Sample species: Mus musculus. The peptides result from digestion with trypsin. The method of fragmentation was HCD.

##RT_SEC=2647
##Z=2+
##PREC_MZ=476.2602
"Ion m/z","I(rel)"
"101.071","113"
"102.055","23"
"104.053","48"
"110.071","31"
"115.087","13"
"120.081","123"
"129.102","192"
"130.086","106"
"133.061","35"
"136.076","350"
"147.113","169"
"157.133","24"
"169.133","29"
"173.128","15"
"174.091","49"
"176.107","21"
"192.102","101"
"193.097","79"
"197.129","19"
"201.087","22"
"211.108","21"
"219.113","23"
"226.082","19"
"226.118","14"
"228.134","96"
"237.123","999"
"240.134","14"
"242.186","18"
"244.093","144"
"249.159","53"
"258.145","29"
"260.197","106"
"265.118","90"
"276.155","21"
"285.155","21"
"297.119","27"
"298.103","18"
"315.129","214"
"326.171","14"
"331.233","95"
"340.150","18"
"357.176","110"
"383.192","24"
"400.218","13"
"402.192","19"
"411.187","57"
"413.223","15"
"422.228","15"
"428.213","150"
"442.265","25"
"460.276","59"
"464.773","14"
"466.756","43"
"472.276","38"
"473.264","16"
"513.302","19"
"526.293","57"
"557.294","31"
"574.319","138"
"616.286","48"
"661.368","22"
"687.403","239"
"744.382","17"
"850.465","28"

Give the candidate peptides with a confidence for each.
TYINEALK (prob. 99%)

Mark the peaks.
102.055 Imm-E | 129.102 y1-H2O | 130.086 y1-NH3 | 136.076 Imm-Y | 147.113 y1 | 201.087 internal EA | 226.082 internal NE-H2O | 228.134 internal IN | 237.123 a2 | 242.186 y2-H2O | 244.093 internal NE | 260.197 y2 | 265.118 b2 | 297.119 internal NEA-H2O | 315.129 internal NEA | 331.233 y3 | 357.176 internal INE | 428.213 internal INEA | 442.265 y4-H2O | 460.276 y4 | 557.294 y5-NH3 | 574.319 y5 | 687.403 y6 | 850.465 y7

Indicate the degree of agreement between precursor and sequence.
A theoretical m/z of 476.2609 puts the error at -1.5 ppm.

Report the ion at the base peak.
m/z 237.123 is assigned as a2, that is, the first 2 residues (TY), charge 1+, minus CO.